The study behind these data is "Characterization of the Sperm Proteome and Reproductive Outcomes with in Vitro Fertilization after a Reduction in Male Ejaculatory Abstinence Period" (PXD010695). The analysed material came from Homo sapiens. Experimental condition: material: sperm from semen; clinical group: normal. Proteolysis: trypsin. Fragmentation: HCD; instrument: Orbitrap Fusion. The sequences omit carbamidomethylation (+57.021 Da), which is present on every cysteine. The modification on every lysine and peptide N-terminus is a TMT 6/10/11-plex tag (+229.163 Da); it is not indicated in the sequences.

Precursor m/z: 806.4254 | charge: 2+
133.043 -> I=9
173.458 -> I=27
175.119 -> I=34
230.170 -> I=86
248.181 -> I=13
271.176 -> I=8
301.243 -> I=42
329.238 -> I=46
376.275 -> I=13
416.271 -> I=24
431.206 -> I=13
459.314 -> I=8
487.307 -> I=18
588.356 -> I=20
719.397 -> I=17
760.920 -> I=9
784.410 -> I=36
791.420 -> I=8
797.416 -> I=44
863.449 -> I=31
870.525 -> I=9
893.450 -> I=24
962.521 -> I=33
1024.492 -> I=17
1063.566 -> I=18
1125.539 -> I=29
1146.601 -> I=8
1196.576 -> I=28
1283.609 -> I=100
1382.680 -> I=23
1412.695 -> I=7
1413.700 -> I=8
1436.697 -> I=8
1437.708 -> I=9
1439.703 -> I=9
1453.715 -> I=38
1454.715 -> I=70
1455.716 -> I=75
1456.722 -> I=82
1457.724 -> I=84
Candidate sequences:
  VSATMSGVTTCLR (99%)
Modifications: only the fixed ones | Formula: C63[13C]4H119N18[15N]O22S2 | Intensity explained: 55% | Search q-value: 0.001 | Observed mass: 1610.836 Da | Residues whose order the peaks leave open: S6-G7, T10-L12
Explained peaks: 1283.609 = y_12; 230.170 = whole tag; 329.238 = b_1; 797.416 = prec-H2O(2+); 301.243 = a_1; 175.119 = y_1; 962.521 = b_8; 863.449 = b_7; 1125.539 = y_10; 1196.576 = y_11; 416.271 = b_2; 893.450 = y_8; 588.356 = b_4; 1063.566 = b_9; 487.307 = b_3; 1024.492 = y_9; 719.397 = b_5; 431.206 = y_3-NH3; 133.043 = immonium C(cam); 459.314 = a_3; 1146.601 = b_10-H2O; 271.176 = y_2-NH3